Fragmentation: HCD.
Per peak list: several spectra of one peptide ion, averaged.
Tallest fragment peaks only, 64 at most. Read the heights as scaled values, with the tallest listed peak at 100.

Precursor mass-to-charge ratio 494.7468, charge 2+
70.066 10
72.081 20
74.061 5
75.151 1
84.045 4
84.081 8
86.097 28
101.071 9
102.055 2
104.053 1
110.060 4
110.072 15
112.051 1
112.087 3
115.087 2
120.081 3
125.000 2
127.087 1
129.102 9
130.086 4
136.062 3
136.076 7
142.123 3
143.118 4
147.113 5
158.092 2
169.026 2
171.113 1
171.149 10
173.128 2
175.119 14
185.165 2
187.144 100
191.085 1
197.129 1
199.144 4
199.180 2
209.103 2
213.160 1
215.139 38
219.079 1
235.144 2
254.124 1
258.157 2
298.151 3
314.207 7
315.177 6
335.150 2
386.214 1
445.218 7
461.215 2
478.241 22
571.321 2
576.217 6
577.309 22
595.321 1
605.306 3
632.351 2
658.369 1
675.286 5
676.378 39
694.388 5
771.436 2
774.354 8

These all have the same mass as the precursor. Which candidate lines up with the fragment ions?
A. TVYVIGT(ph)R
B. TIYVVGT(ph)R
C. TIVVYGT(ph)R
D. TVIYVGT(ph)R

C

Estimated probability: 99%
Peak annotations:
187.144: a2
676.378: y6-H3PO4
215.139: b2
86.097: imm(L/I)
577.309: y5-H3PO4
478.241: y4-H3PO4
72.081: imm(V)
175.119: y1
171.149: internal VV-CO
774.354: y6
314.207: b3
136.076: imm(Y)
576.217: y4
315.177: y3-H3PO4
74.061: a1
675.286: y5
199.144: internal VV
112.087: imm(R-NH3)
258.157: y2-H3PO4
158.092: y1-NH3
185.165: internal IV-CO
213.160: internal IV
197.129: b2-H2O